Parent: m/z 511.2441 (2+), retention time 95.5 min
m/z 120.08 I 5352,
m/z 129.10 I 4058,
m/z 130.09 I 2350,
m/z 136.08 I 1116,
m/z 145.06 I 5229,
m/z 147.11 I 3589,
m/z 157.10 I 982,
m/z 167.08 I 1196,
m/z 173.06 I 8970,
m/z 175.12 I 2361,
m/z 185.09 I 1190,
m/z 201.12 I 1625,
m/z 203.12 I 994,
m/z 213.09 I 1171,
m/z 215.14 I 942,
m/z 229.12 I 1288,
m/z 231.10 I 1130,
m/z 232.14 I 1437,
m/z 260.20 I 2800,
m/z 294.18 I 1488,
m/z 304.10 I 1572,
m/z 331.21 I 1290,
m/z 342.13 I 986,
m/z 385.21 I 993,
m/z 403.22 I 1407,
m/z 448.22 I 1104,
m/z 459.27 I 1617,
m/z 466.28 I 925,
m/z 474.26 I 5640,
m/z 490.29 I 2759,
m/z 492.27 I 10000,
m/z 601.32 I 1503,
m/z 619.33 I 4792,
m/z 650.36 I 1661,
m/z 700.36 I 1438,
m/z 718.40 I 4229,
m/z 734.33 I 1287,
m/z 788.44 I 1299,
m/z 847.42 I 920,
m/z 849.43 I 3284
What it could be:
* (+43.01)-Q(+0.98)MVETELK (very strong, 99%)
Modifications: carbamylation on the N-terminus and deamidation on Q1
Calculated mass: 1020.4798 Da
Mass error: -6.0 ppm
Matched intensity: 51%
Backbone bonds with an ion: 6 of 7
Precursor neutral mass: 1020.474 Da
Identified fragments: y1-H2O (129.10), y1-NH3 (130.09), a1 (145.06), y1 (147.11), b1 (173.06), internal VE-CO (201.12), internal ET-H2O (213.09), internal VE (229.12), internal ET (231.10), y2 (260.20), b2 (304.10), y4 (490.29), y5-H2O (601.32), y5 (619.33), y6 (718.40), y7 (849.43)

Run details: The specimen is from Homo sapiens. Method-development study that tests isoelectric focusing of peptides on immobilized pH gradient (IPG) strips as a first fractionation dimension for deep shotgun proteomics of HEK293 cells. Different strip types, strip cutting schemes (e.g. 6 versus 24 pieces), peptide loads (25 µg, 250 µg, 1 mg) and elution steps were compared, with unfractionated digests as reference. Conditions of this sample: run type: fraction series; strain: HEK293; material: cells; dose: 250 µg peptide; fraction: 01. Peptides were generated by digestion with trypsin. Ion dissociation was performed by HCD.